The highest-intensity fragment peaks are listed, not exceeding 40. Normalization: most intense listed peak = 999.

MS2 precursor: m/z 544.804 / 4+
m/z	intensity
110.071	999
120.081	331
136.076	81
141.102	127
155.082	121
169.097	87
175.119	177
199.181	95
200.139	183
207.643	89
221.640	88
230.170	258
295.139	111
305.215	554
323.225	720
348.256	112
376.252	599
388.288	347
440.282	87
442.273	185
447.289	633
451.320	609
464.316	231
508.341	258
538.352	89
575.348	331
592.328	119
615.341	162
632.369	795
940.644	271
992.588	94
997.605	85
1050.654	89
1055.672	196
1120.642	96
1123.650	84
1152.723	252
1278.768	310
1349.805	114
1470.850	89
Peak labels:
  632.369 b4
  447.289 b2
  451.320 y1
  376.252 b1
  305.215 intact tag
  575.348 b3
  1278.768 y7-H3PO4
  940.644 y3
  508.341 y2
  1152.723 y5
  1055.672 y4
  615.341 b4-NH3
  141.102 PA-CO internal
  155.082 GP internal
  1349.805 y8-H3PO4
  348.256 a1
  169.097 PA internal
Ranked matches:
- (tmtpro)-AAQGPAGS(ph)PDK(tmtpro)GK(tmtpro) (99%)
Modifications: a TMTpro tag on the N-terminus, phosphorylation on S8, a TMTpro tag on K11 and a TMTpro tag on K13; Elemental formula: C73[13C]21H158N19[15N]6O30P; Calculated mass: 2175.1871 Da; Explained intensity: 54%; Bonds covered: 9 of 12; Organism: Rattus norvegicus; Order not shown by the fragments: P5-S8

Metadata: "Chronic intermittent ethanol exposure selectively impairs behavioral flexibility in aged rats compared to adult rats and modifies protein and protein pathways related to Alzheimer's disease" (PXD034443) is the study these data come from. This sample is of Rattus norvegicus origin. Recorded for this sample: material: hippocampus; time: young adult (8 weeks old at start); tmt mix: ethanol gavage and water gavage rats; fraction: 1. Proteins were proteolysed with trypsin. Acquisition instrument: Q Exactive HF.